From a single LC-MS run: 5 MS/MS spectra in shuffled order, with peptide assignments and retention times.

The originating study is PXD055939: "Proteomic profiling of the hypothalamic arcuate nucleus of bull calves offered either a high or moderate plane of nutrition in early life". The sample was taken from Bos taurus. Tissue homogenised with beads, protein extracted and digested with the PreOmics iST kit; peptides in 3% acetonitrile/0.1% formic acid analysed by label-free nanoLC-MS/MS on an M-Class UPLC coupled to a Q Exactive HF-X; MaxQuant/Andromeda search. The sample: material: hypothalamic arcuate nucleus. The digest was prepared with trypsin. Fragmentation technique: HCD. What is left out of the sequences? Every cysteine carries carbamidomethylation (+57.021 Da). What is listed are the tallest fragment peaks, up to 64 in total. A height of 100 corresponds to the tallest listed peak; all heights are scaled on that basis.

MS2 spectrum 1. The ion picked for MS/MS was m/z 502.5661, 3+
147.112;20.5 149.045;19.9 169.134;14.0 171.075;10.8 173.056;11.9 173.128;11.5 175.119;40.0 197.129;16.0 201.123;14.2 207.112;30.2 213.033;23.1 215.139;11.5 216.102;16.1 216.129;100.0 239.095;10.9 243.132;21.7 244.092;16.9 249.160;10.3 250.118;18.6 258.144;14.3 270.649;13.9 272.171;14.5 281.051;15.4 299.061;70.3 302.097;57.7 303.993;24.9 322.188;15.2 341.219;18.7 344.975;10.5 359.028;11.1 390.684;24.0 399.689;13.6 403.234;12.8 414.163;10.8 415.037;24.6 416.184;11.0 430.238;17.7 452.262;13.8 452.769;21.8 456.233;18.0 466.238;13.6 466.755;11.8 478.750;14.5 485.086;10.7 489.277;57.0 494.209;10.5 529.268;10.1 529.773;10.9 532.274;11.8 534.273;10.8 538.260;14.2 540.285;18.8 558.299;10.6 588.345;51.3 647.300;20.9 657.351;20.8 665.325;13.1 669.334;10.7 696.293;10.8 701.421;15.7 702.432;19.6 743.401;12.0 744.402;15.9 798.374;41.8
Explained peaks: y1+ at 175.119 | y3+ at 403.234 | y4+ at 540.285 | y4++ at 270.649 | y5+ at 669.334 | y6+ at 798.374 | y6++ at 399.689 | y7++ at 456.233 | y6-H2O++ at 390.684 | b4-H2O+ at 414.163
ID: ESTNYIEEHIDR (99%)
RT: 43.8 min

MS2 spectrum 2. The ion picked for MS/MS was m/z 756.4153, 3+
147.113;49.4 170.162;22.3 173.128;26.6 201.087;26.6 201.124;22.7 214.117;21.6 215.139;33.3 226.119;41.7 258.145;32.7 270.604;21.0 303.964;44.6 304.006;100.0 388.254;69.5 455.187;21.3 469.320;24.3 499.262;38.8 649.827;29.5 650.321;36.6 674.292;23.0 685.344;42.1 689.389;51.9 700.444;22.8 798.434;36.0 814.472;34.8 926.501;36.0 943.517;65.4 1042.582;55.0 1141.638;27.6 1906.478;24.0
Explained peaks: y1+ at 147.113 | y3+ at 388.254 | y6+ at 700.444 | y7+ at 814.472 | y8+ at 943.517 | y9+ at 1042.582 | y10+ at 1141.638 | b6+ at 685.344 | b7+ at 798.434 | b8+ at 926.501 | y2-NH3+ at 258.145 | internal AE at 201.087
ID: TNQIDLLQAEVVENQAIIQK (99%)
RT: 92.3 min

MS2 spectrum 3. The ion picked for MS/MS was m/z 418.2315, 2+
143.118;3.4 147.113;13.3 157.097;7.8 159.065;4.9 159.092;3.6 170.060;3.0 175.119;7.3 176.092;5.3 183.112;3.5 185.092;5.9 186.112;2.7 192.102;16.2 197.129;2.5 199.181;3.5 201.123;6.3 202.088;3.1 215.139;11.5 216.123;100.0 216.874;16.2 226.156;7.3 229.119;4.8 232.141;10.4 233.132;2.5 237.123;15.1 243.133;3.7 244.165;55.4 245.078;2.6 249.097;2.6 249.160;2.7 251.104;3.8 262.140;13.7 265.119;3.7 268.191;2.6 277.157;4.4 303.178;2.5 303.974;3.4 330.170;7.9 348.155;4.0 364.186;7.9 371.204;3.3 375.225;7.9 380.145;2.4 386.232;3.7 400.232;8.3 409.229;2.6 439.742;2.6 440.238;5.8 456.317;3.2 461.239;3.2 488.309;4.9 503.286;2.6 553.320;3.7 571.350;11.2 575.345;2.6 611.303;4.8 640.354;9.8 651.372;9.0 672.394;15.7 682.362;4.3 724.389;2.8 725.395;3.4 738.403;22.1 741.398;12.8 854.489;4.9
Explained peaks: y1+ at 147.113 | y2+ at 262.140 | y3+ at 375.225 | y4+ at 488.309 | y5+ at 651.372 | y6+ at 738.403 | b2+ at 185.092 | b3+ at 348.155 | b4+ at 461.239 | a2+ at 157.097 | precursor-H2O++ at 409.229
ID: PSYLIDK (90%); alternatively YTDLVPK (5%)
Probably mixed in: IESALTSLHQR, 3+, precursor 418.90. Ions: y1+ at 175.119 | b2+ at 243.133 | y2+ at 303.178 | y3+ at 440.238 | y4+ at 553.320 | y5+ at 640.354 | y6+ at 741.398 | y7+ at 854.489
RT: 37.9 min

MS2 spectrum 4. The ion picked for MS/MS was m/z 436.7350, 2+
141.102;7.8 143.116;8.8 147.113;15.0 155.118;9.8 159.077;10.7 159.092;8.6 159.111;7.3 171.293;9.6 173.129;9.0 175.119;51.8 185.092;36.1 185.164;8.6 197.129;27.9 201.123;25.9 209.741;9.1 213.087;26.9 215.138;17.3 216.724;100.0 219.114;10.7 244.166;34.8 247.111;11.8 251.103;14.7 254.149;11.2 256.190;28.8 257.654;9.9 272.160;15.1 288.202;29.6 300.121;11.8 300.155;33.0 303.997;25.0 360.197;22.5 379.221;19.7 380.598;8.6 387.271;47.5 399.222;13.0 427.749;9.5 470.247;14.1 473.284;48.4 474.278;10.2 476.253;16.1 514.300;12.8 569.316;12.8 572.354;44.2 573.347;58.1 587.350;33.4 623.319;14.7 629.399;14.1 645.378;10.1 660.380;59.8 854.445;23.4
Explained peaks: y1+ at 175.119 | y2+ at 288.202 | y3+ at 387.271 | y4+ at 573.347 | y5+ at 660.380 | y6++ at 379.221 | b2+ at 213.087 | b3+ at 300.121 | a2+ at 185.092 | imm(W) at 159.092
ID: DPSWVIR (99%)
RT: 58.1 min

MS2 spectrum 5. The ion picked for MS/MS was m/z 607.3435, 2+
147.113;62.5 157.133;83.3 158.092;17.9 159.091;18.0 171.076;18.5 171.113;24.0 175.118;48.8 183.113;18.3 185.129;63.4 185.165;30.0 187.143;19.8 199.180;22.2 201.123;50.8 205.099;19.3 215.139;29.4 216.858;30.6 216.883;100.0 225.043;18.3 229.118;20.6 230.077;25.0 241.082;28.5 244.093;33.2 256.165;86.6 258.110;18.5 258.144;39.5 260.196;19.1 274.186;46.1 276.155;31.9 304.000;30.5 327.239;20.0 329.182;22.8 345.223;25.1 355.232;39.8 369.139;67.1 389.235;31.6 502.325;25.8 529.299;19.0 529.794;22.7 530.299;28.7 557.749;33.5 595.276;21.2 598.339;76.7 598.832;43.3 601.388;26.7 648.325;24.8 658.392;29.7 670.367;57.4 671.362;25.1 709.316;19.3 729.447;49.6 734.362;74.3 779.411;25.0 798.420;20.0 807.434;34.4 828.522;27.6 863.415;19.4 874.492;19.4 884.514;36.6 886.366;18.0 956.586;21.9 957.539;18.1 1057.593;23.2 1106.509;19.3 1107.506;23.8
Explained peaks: y1+ at 147.113 | y2+ at 276.155 | y3+ at 389.235 | y4+ at 502.325 | y5+ at 601.388 | y6+ at 729.447 | y7+ at 828.522 | y8+ at 956.586 | b2+ at 258.110 | y2-H2O+ at 258.144 | b2-NH3+ at 241.082 | b3-NH3+ at 369.139 | b5-H2O+ at 595.276 | b7-H2O+ at 807.434 | precursor-H2O++ at 598.339 | precursor-NH3++ at 598.832
ID: QEQVQVLIEK (99%)
Probably mixed in: AIAVLTSGGDAQGM(ox)NAAVR, 3+, precursor 606.64. Ions: y1+ at 175.118 | b2+ at 185.129 | b3+ at 256.165 | y2+ at 274.186 | y3+ at 345.223 | b4+ at 355.232 | y7+ at 734.362
RT: 50.9 min